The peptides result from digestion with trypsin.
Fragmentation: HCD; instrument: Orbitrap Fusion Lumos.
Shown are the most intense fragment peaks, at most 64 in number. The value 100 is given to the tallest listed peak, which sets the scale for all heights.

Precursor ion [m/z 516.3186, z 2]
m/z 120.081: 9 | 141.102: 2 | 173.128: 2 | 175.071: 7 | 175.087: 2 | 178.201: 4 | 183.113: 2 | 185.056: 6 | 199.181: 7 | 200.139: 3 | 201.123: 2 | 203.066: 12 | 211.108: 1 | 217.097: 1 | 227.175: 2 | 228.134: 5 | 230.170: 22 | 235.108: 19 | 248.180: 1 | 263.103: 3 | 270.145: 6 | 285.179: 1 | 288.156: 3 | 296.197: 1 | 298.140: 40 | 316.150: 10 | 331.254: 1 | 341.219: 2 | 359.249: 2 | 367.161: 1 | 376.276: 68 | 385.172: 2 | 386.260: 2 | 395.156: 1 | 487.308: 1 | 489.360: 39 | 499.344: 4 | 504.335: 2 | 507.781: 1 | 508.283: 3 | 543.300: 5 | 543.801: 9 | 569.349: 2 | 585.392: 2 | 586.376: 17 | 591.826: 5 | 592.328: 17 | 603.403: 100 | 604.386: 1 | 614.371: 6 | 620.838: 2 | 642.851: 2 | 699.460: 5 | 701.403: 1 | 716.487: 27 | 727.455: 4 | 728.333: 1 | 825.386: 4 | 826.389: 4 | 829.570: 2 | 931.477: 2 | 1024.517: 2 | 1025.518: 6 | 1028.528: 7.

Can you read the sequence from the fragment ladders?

For precursor m/z 516.3186 and charge 2+: neutral mass 1030.623 Da.

y-ion series, C-terminus onward, starting at 19.018 (water plus a proton):
y1 376.276: +357.258 = K(+229.16)
y2 489.360: +113.084 = L/I
y3 603.403: +114.043 = N
y4 716.487: +113.084 = L/I
y5 829.570: +113.083 = L/I
How far from the last y ion to MH+? 202.06 = a mass that would fit A + M, or D + S

b series, N-terminal residue first, counted from a proton (1.007):
b2 203.066: +202.059 = a mass that would fit A + M, or D + S
b3 316.150: +113.084 = L/I

So far the sequence reads <202.059>LLNLK(tmt), with masses in place of the unread parts. Leu and Ile weigh the same, so both are written L.

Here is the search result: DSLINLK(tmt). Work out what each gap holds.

Gap 202.059 -> DS (202.059)
Its calculated mass is 1030.623 Da, and the precursor gives 1030.623.

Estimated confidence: almost certain
Peak assignments: {"int SL-CO": 173.128, "a2": 175.071, "int SL-H2O": 183.113, "b2-H2O": 185.056, "int LI-CO": 199.181, "int IN-CO": 200.139, "int SL": 201.123, "b2": 203.066, "int LI": 227.175, "int IN": 228.134, "cleaved tag": 230.170, "a3": 288.156, "b3-H2O": 298.140, "b3": 316.150, "int LIN": 341.219, "y1-NH3": 359.249, "y1": 376.276, "y2": 489.360, "y3-H2O": 585.392, "y3-NH3": 586.376, "y3": 603.403, "y4-NH3": 699.460, "y4": 716.487, "y5": 829.570}